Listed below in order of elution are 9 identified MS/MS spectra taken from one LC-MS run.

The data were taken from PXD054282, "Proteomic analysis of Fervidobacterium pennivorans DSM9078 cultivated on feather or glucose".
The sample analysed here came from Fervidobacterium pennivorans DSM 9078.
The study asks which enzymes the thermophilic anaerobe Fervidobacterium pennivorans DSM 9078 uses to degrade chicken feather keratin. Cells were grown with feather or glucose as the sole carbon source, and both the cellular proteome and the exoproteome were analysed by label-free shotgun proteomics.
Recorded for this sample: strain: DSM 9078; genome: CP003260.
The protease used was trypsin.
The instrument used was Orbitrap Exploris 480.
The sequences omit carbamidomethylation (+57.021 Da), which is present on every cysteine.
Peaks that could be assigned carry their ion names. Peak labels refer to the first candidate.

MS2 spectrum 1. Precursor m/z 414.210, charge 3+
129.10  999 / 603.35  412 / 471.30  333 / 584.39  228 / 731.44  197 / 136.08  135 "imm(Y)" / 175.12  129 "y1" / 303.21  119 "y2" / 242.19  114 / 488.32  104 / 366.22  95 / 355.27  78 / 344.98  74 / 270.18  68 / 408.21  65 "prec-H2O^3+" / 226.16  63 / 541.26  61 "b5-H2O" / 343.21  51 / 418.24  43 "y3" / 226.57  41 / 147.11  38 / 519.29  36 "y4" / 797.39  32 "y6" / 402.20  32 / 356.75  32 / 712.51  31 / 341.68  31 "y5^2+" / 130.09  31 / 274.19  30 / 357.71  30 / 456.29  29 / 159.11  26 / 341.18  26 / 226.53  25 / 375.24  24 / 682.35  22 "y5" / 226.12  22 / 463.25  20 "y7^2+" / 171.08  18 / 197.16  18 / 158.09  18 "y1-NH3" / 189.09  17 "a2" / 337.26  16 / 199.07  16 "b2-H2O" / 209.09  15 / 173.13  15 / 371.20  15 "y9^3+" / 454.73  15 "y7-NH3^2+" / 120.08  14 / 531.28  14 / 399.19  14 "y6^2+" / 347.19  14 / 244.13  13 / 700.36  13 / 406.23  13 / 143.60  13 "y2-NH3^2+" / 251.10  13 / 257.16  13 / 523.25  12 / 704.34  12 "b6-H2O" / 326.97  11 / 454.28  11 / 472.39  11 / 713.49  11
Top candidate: ESVKDYTDKR
Confidence: 99%
Next best: none found
Formula: C52H85N15O20 | Source protein: Phenylalanine--tRNA ligase beta subunit (pheT, H9UCZ5)
Likely also present: PKDITVR [z=2] - 226.16 is b2; 274.19 is y2; 341.18 is b3; 375.24 is y3; 488.32 is y4; 603.35 is y5; 731.44 is y6

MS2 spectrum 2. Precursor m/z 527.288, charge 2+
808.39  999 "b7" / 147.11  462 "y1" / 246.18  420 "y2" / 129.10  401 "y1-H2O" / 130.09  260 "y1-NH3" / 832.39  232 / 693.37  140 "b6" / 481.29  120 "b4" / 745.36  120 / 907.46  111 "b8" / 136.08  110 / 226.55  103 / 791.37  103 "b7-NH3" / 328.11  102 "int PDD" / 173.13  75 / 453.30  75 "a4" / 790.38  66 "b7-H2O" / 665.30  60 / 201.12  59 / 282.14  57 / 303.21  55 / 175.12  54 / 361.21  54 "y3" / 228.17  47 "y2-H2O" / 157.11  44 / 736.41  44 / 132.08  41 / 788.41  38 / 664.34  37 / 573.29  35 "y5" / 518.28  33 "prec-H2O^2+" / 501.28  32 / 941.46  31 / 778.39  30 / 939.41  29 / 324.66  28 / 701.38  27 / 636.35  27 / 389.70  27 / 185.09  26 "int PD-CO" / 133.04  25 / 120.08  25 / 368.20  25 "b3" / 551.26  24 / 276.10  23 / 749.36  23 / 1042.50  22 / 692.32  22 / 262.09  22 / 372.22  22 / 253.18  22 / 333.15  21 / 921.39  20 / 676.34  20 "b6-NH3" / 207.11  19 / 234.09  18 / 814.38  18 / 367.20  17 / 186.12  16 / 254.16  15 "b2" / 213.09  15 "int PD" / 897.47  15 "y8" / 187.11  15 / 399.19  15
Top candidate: RPNIPDDVK
Confidence: 99%
Next best: none found
Formula: C45H76N14O15 | Source protein: Dihydrolipoyl dehydrogenase (Ferpe_0825, H9UBP8)

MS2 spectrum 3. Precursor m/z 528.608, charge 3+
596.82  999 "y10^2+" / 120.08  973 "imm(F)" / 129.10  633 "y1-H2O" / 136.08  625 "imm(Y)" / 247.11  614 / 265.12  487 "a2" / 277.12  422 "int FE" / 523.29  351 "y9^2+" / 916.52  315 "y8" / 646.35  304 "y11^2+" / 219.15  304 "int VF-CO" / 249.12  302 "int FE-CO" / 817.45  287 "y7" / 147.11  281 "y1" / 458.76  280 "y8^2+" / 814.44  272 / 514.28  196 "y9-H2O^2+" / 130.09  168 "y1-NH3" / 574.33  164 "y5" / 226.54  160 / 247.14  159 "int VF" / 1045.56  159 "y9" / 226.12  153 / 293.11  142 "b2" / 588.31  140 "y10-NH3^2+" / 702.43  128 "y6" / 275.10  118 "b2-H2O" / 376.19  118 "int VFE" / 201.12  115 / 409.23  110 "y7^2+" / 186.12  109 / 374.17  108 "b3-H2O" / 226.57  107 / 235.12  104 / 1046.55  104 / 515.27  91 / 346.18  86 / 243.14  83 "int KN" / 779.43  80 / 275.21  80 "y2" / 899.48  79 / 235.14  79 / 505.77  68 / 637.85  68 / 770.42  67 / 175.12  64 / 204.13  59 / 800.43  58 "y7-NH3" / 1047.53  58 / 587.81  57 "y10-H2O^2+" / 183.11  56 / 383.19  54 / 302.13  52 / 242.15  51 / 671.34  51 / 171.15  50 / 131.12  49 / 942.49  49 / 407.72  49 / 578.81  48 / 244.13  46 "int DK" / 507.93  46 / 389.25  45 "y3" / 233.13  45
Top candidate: EYVFEVDKNANKK
Confidence: 99%
Next best: none found
Formula: C71H110N18O23 | Source protein: Large ribosomal subunit protein uL23 (rplW, H9UD95)

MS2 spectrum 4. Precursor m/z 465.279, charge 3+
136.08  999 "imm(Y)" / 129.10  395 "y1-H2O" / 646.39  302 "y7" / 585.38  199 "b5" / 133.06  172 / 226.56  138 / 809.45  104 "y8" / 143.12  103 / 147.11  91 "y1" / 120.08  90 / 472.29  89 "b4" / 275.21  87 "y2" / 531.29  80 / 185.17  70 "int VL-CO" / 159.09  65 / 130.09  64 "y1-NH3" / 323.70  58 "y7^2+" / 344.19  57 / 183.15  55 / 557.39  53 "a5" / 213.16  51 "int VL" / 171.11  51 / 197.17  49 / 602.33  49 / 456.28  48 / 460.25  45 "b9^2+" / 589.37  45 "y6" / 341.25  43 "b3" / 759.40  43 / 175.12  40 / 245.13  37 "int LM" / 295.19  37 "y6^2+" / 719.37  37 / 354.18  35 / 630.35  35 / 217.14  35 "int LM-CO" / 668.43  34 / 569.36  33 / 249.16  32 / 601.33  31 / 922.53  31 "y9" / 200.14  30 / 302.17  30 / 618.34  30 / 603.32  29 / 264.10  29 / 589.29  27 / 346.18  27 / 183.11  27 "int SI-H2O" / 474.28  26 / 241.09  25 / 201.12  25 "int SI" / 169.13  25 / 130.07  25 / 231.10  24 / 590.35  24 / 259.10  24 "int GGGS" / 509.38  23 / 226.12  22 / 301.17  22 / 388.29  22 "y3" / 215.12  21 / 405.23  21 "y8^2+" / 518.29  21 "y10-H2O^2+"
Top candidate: KVLMLYGGGSIKK
Confidence: 99%
Next best: none found
Formula: C64H112N16O16S | Source protein: Fe-dependent oxidoreductase, alcohol dehydrogenase (Ferpe_1959, H9UER4)

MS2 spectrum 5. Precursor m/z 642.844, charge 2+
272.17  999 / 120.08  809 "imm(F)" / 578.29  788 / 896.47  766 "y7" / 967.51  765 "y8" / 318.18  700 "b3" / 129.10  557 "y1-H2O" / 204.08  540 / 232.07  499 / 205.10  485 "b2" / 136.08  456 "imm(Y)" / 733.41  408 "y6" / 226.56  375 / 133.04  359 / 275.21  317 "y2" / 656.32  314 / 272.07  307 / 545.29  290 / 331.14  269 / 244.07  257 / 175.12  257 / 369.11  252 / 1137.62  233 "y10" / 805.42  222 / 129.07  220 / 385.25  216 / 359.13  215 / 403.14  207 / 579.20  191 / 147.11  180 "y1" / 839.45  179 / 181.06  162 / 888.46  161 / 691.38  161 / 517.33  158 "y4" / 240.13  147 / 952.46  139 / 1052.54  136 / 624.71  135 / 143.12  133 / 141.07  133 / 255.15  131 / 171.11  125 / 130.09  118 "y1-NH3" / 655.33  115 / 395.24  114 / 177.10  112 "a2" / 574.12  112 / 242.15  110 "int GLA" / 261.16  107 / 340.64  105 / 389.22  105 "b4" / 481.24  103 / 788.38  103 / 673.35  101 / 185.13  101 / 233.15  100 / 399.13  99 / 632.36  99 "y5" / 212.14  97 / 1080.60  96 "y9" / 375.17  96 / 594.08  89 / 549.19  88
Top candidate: FGLAYTDLEKK
Confidence: 99%
Next best: none found
Formula: C60H93N13O18 | Source protein: Beta-glucosidase/6-phospho-beta-glucosidase/beta-galactosidase (Ferpe_1843, H9UEF1)
Likely also present: CAVM(ox)NLPYGGGK [z=2] - 232.07 is b2; 261.16 is y3; 331.14 is b3; 481.24 is y5; 578.29 is y6; 691.38 is y7; 805.42 is y8; 952.46 is y9

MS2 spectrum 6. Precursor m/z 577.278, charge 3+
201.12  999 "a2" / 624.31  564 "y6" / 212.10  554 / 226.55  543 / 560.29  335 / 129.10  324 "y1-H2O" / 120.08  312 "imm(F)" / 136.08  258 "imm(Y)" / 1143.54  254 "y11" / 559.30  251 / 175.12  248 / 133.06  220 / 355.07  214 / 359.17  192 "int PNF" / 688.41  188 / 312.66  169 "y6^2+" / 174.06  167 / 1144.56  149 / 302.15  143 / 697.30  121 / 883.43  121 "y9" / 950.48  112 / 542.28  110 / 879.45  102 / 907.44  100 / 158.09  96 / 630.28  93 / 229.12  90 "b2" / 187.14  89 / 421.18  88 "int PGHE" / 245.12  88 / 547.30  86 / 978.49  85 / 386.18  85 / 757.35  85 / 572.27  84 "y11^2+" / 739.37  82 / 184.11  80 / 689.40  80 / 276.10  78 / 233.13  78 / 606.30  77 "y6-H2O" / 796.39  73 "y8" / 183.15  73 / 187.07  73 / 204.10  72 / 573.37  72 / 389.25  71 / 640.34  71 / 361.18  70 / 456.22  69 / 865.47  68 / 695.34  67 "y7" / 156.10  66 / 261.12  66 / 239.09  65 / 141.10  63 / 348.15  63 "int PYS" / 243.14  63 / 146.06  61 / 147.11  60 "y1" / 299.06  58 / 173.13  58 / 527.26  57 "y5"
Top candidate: DIPNFPYSTAPGHEGK
Confidence: 99%
Next best: none found
Formula: C78H112N20O25 | Source protein: Purine nucleoside phosphorylase (Ferpe_0787, H9UBL1)

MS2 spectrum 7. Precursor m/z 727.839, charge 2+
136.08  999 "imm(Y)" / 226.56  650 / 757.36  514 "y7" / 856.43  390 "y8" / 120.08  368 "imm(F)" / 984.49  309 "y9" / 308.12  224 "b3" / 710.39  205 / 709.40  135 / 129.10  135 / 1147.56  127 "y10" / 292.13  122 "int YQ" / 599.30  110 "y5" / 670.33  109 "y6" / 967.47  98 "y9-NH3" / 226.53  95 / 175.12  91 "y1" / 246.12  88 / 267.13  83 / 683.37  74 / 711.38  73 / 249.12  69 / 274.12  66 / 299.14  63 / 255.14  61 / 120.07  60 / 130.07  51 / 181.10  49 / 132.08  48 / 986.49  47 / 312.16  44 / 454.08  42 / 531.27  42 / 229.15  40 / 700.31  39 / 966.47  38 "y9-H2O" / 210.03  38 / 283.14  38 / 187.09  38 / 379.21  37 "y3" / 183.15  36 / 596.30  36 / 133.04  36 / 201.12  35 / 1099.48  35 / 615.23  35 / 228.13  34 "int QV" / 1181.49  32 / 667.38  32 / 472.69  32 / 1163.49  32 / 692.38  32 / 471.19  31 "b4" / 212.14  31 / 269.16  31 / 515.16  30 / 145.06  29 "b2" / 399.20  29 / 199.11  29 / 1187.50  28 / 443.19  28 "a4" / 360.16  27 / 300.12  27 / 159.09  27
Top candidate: SGYYQVSAGYGFR
Confidence: 99%
Next best: none found
Formula: C67H91N17O20 | Source protein: Cellobiose phosphorylase (Ferpe_0816, H9UBN9)

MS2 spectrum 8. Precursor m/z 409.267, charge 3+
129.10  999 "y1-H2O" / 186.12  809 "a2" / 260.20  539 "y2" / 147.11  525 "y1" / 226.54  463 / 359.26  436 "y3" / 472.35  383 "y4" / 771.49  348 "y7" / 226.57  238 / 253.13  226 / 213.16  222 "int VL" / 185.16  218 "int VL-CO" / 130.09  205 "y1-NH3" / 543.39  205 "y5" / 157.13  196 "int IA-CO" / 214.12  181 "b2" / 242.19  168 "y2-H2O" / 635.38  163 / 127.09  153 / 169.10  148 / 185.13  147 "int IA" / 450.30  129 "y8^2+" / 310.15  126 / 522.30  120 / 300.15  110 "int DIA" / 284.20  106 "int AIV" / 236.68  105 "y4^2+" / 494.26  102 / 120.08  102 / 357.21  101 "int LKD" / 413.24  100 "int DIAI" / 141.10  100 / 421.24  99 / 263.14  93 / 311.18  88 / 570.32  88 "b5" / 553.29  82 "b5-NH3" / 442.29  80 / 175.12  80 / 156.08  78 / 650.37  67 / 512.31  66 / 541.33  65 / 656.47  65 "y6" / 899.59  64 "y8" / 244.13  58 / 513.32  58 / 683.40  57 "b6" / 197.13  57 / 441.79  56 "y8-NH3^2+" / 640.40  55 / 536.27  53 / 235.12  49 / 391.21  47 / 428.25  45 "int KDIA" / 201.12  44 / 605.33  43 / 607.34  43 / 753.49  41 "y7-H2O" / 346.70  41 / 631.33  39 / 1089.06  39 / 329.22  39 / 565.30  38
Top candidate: NVLKDIAIVLK
Confidence: 99%
Next best: none found
Formula: C57H104N14O15 | Source protein: Cell division protein FtsA (Ferpe_0379, H9UAH6)

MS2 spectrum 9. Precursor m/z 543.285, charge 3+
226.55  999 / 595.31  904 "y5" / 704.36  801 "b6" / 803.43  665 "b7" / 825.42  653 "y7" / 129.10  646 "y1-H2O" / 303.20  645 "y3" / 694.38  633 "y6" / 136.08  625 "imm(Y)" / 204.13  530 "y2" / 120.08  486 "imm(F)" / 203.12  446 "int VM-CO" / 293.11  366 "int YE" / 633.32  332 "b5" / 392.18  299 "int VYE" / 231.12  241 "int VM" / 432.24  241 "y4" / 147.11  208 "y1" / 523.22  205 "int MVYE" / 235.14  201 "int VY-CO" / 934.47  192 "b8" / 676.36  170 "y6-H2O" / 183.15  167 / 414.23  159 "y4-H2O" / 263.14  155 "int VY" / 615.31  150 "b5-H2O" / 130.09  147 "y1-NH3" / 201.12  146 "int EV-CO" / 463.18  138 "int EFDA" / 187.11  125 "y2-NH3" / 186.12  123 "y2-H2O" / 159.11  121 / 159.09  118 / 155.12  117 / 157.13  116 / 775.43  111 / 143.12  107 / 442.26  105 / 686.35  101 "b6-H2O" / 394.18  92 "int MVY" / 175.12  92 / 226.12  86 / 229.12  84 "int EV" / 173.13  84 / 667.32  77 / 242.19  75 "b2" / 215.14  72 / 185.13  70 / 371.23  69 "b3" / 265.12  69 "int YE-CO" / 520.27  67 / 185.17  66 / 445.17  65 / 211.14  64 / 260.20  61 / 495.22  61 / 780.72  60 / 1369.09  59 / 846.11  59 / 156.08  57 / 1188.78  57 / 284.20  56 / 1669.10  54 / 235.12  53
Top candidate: KLEFDAVMVYEVGK
Confidence: 99%
Next best: none found
Formula: C75H118N16O22S | Source protein: L-glutamate gamma-semialdehyde dehydrogenase (Ferpe_1995, H9UEV0)